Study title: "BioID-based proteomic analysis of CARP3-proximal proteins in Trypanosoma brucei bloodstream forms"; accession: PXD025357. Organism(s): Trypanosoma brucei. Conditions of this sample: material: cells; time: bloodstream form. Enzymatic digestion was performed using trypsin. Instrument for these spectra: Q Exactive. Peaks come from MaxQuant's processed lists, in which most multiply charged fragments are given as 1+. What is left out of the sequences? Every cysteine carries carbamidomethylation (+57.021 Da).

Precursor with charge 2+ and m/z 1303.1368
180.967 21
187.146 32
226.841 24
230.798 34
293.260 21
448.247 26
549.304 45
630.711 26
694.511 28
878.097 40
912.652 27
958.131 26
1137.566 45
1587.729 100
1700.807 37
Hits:
- TLFNTNDVITSFDVSDTSVTSSVR | about even, 60%
Measured neutral mass: 2604.259 Da
Peak assignments: 448.247 is y4; 549.304 is y5; 1137.566 is y11; 1587.729 is y15; 1700.807 is y16; 187.146 is a2